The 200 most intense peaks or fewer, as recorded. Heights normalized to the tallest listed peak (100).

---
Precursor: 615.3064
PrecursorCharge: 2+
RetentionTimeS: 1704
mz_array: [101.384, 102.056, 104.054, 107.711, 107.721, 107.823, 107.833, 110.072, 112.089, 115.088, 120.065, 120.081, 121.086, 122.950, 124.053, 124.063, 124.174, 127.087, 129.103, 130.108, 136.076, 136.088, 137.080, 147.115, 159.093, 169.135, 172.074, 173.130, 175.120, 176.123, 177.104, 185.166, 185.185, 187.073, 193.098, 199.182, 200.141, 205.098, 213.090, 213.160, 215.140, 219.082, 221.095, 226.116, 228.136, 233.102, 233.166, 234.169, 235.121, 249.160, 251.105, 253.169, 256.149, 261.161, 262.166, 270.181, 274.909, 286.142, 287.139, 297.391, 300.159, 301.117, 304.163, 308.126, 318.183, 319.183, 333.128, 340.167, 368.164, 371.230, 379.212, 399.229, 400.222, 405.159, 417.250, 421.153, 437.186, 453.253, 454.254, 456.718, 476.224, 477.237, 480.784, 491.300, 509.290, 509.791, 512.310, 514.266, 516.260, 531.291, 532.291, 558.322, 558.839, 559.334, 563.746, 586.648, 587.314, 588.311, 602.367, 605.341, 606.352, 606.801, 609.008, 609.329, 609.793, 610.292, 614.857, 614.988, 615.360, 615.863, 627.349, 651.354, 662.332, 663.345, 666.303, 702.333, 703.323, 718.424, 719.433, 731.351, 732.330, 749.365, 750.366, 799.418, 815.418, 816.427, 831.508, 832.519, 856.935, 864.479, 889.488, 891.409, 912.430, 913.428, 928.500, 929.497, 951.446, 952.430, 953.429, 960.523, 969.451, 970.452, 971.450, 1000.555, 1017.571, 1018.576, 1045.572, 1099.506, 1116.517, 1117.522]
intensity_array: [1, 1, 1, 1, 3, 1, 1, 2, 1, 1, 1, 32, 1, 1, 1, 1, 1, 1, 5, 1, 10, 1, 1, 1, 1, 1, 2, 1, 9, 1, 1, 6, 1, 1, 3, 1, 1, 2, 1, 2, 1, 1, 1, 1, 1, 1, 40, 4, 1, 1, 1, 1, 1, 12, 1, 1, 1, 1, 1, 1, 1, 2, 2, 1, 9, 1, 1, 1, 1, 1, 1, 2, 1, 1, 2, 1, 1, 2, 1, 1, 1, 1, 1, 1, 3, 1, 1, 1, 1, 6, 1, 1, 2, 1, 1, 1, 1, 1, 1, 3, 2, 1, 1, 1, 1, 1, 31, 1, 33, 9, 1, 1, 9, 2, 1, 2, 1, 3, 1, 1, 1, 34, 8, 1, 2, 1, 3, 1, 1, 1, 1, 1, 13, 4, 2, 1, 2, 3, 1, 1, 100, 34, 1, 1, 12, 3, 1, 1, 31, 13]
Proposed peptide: IFGYSMNIER
Confidence: 99%
Modifications: none | Monoisotopic mass: 1228.5910 Da | Explained intensity: 68% | Bond coverage: 9 of 9 | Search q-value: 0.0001 | Protein match: Stage 0 sporulation protein A homolog (DEACI_1839, A0A8S0XBF9) | Location: 232-241 | Protein's organism: Acididesulfobacillus acetoxydans | Observed mass: 1228.598 Da
Ion assignments: 175.120 (y1), 304.163 (y2), 417.250 (y3), 531.291 (y4), 662.332 (y5), 749.365 (y6), 912.430 (y7), 456.718 (y7++), 969.451 (y8), 1116.517 (y9), 261.161 (b2), 318.183 (b3), 287.139 (y2-NH3), 400.222 (y3-NH3), 514.266 (y4-NH3), 731.351 (y6-H2O), 951.446 (y8-H2O), 952.430 (y8-NH3), 476.224 (y8-H2O++), 233.166 (a2), 177.104 (int FG-CO), 193.098 (int GY-CO), 200.141 (int NI-CO), 205.098 (int FG), 219.082 (int SM), 221.095 (int GY), 228.136 (int NI), 251.105 (int YS), 308.126 (int GYS), 368.164 (int FGY), 102.056 (Imm-E), 104.054 (Imm-M), 112.089 (Imm-R-NH3), 120.081 (Imm-F), 136.076 (Imm-Y), 121.086 (Imm-F isotope), 137.080 (Imm-Y isotope), 176.123 (y1 isotope), 234.169 (a2 isotope), 262.166 (b2 isotope), 319.183 (b3 isotope), 532.291 (y4 isotope), 750.366 (y6 isotope), 913.428 (y7 isotope), 953.429 (y8-NH3 isotope), 970.452 (y8 isotope), 971.450 (y8 2nd isotope), 1117.522 (y9 isotope)

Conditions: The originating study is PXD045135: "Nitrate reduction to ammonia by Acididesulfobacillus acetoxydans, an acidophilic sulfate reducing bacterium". Derived from Acididesulfobacillus acetoxydans. Sample conditions: strain: DSM 29876; material: cells; medium: anoxic basal medium with glycerol and yeast extract; time: mid-exponential phase; treatment: sulfate as electron acceptor (20 mM sulfate). The peptides come from proteins digested with trypsin. MS2 spectra: HCD, acquired on Orbitrap Exploris 480.